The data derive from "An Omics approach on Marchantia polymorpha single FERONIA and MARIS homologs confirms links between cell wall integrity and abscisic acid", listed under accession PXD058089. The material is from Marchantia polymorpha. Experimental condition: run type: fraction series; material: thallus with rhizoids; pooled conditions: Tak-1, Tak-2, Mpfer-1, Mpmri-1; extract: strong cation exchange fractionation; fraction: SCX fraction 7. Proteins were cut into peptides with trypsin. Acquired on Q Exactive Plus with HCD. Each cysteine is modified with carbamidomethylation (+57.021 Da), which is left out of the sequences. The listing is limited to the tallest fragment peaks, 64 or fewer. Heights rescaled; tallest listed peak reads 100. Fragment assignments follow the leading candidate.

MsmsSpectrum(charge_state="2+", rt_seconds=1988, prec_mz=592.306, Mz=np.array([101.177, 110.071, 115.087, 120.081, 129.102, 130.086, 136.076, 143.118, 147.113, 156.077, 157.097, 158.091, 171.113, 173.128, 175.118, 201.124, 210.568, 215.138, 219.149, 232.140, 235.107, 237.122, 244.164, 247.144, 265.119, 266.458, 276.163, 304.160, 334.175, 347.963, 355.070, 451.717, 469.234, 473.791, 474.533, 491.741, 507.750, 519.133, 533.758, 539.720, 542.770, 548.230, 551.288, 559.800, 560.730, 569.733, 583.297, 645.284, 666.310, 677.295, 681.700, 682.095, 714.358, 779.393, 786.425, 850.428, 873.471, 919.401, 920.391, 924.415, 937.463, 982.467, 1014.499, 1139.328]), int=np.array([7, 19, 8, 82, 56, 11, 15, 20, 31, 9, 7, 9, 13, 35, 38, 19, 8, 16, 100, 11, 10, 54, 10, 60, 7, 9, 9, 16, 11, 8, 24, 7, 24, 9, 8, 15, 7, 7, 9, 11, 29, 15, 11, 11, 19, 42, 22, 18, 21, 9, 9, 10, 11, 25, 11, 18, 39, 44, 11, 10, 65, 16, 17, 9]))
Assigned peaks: 147.113 y1; 551.288 y4; 666.310 y5; 779.393 y6; 850.428 y7; 937.463 y8; 469.234 y8(2+); 542.770 y9(2+); 247.144 b2; 334.175 b3; 129.102 y1-H2O; 130.086 y1-NH3; 533.758 y9-H2O(2+); 219.149 a2; 583.297 precursor-H2O(2+); 120.081 immonium F
Proposed sequence: VFSALDEM(+15.99)KK, very strong, 99%
PTMs: oxidation on M8 | Chemical formula: C52H86N12O17S | Intensity explained: 43% | Bonds covered: 7 of 9 | From protein: Small ribosomal subunit protein bS20c (AXG93_1881s1280, A0A176W485) | Taxon: Marchantia polymorpha | Neutral mass: 1182.597 Da